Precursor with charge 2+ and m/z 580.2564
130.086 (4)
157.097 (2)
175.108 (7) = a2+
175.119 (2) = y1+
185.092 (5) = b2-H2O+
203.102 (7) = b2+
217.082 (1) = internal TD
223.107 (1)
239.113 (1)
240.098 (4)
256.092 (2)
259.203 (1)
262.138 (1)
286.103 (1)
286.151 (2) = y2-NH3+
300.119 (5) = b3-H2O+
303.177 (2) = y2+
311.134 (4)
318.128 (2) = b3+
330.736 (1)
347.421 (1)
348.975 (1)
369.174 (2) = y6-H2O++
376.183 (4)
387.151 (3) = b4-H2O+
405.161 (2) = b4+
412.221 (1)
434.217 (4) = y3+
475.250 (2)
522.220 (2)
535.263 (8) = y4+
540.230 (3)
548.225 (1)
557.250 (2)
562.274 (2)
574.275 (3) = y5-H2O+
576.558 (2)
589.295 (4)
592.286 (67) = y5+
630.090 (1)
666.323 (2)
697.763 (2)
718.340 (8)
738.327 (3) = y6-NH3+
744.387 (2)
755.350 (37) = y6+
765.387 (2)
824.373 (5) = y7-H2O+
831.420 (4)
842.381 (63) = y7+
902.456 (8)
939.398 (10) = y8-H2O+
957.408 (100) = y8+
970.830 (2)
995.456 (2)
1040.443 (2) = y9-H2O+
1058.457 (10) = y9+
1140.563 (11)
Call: TTDSYGTMQR (confidence 99%)
Mods: none
Formula: C46H74N14O19S
Mass error: +0.6 ppm
Intensity explained: 79%
Cleavages seen: 9 of 9
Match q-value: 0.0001
Order taken from the database: none

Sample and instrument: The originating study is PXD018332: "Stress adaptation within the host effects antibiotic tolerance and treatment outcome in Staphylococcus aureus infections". The sample material stems from Staphylococcus aureus. Conditions of this sample: extract: insoluble protein fraction, trypsin digest. Digestion of the proteins employed trypsin. The mass spectrometer used for acquisition was Q Exactive.